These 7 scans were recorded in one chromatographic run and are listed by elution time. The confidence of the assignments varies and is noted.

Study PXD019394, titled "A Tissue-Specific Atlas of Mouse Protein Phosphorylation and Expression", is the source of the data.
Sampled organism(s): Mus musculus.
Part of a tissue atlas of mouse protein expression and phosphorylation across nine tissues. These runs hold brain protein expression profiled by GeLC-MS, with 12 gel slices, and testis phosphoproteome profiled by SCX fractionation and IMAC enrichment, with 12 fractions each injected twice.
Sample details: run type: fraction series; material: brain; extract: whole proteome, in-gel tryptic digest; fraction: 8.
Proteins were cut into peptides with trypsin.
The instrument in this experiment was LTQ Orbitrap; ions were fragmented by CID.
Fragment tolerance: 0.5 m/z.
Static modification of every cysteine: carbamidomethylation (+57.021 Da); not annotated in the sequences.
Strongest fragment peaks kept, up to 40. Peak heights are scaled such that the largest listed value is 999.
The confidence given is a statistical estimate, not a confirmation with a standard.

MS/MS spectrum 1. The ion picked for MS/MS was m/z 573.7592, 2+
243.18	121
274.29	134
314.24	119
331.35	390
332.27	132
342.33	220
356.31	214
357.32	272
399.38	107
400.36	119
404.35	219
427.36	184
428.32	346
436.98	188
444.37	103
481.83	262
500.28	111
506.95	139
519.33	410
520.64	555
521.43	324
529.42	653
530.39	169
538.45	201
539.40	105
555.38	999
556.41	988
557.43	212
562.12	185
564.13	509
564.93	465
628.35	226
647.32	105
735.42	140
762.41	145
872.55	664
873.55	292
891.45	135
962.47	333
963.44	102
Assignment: ALAEDQPDCK [0.99]
Elemental formula: C46H75N13O19S
Precursor error: +1.4 ppm
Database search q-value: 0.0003
Species: Mus musculus
Order not shown by the fragments: P7-K10
Identified fragments:
y4 519.33
y8 962.47
a4 357.32
y8++ 481.83
b6 628.35
y9++ 538.45
y6 762.41
y7 891.45
b5 500.28
y5 647.32
y8 M+1 963.44

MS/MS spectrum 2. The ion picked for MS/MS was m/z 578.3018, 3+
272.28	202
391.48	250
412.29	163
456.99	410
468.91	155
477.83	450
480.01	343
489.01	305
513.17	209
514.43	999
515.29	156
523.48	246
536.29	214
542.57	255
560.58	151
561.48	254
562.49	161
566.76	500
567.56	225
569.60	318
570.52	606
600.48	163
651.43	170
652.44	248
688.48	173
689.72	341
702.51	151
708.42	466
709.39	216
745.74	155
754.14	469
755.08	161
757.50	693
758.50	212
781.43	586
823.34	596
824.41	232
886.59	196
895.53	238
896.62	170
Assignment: EAEALLREDGDFLVR [0.40]
Identified fragments:
b9++ or b5 514.43
b8++ 456.99
b11++ 600.48
y12+++ 468.91
y12++ 702.51

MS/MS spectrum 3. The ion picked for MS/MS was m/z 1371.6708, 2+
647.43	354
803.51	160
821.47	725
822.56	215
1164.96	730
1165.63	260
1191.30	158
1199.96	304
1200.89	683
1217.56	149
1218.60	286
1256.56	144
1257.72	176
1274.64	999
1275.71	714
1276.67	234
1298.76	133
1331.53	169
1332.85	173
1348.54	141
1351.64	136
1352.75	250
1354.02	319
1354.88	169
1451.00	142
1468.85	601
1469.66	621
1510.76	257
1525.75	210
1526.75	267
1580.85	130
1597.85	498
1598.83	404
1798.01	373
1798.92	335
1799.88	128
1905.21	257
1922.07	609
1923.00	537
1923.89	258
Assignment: LTEAPSCSVSISHVGPIADSSPAASSSK [0.90]
Elemental formula: C114H188N32O44S
Precursor error: +3.4 ppm
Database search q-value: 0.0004
Species: Mus musculus
Order not shown by the fragments: L1-E3, P5-V9, S10-I11, H13-V14, P16-D19, P22-S27
Identified fragments:
y14 1274.64
y24++ 1164.96
y9 821.47
y14 M+1 1275.71
b14 M+1 1469.66
b19 1922.07
b14 1468.85
b19 M+1 1923.00
y17 1597.85
y17 M+1 1598.83
y19 1798.01
y7 647.43
y19 M+1 1798.92
y25++ 1199.96
y16 1510.76
y9 M+1 822.56
b15 1525.75
y14-NH3 1257.72
y9-H2O 803.51
y25-H2O++ 1191.30
y13 1217.56
b13-H2O 1351.64
b27++ 1298.76
y17-NH3 1580.85

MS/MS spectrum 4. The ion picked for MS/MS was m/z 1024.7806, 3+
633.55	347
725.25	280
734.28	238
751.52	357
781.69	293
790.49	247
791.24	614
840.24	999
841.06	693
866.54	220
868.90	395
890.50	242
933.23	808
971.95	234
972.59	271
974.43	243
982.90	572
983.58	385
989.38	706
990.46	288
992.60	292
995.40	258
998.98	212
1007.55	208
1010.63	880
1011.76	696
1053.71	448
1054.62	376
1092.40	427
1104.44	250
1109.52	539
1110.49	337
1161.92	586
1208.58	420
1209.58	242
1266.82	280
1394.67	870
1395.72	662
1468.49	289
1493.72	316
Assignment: HGVCWIHYPDGGSLVGEVNEDGEMTGEK [0.90]
Elemental formula: C131H194N36O46S2
Precursor error: -6.2 ppm
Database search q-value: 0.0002
Species: Mus musculus
Order not shown by the fragments: G2-H7, P9-D10, G11-L14, G22-K28
Identified fragments:
b15++ 840.24
y20++ 1010.63
y13 1394.67
b17++ 933.23
y13 M+1 1395.72
b21++ 1161.92
b18++ 982.90
y10 1109.52
y21++ 1092.40
y11 1208.58
b16++ 868.90
y7 751.52
b10++ 633.55
y10 M+1 1110.49
y14 1493.72
b14-H2O++ 781.69
y27++ 1468.49
y9 995.40
b20++ 1104.44
b14++ 790.49
b7 890.50
y11 M+1 1209.58
y7-NH3 or b13++ 734.28
y8 866.54

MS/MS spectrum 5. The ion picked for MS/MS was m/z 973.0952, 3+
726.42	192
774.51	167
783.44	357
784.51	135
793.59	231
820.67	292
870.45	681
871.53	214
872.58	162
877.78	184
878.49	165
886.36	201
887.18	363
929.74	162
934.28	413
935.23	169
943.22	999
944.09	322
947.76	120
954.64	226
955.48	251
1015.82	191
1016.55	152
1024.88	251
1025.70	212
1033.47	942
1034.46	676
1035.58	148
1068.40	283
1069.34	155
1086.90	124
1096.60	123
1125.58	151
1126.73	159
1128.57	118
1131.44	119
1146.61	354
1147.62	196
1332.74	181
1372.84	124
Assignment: WFHQGPNPYSGAQDWIYSGSYWDR [0.90]
Elemental formula: C137H173N35O38
Precursor error: -1.5 ppm
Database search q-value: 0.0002
Species: Mus musculus
Order not shown by the fragments: W1-D14, S20-R24
Identified fragments:
b16++ 943.22
y8 1033.47
y7 870.45
y8 M+1 1034.46
y6 783.44
y9 1146.61
b18++ 1068.40
b17++ 1024.88
b14++ 793.59
y7 M+1 871.53
y9 M+1 1147.62
y5 726.42
y10 1332.74
y6 M+1 784.51
b19++ 1096.60
y9-H2O 1128.57

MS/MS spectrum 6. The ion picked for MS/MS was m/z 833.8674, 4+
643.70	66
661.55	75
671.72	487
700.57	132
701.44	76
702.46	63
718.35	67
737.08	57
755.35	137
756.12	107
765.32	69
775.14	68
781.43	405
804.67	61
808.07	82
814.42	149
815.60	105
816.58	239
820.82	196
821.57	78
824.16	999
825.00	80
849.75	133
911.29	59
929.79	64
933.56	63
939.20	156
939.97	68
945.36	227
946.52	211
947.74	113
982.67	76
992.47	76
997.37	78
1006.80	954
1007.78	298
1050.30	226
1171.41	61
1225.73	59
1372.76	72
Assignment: EELETCMVNQSPGCPDYSILSFMGAFHGR [0.90]
Elemental formula: C142H214N38O47S4
Precursor error: -0.0 ppm
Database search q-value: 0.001
Species: Mus musculus
Order not shown by the fragments: E1-T5, C6-M7, N9-Q10, P12-C14, P15-R29
Identified fragments:
y18++ 1006.80
y18+++ 671.72
y21+++ 781.43
y19++ 1050.30
y22+++ 814.42
y15++ 849.75
y19+++ 700.57
y24+++ 911.29

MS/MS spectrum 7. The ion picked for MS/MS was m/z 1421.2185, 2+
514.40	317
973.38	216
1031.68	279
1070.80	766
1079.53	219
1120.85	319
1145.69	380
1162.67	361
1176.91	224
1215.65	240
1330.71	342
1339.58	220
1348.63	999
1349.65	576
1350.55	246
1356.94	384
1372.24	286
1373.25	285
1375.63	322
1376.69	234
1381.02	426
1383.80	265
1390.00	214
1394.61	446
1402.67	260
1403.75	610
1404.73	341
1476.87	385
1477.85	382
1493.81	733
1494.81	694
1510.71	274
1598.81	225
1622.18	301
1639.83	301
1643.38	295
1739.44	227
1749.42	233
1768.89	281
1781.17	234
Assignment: ERLDQLFEMADQYQYQVVLVEPK [0.90]
Elemental formula: C128H197N31O40S
Precursor error: +6.0 ppm
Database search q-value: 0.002
Species: Mus musculus
Order not shown by the fragments: R2-D4, Q5-E8, A10-D11, Q14-V17, V18-K23
Identified fragments:
b11 1348.63
y12 1493.81
y12 M+1 1494.81
b11 M+1 1349.65
b12 1476.87
y22++ 1356.94
b12 M+1 1477.85
b9-NH3 1145.69
b9 1162.67
b11-H2O 1330.71
b4 514.40
b13 1639.83
b8 1031.68
b10-H2O 1215.65
b17++ 1079.53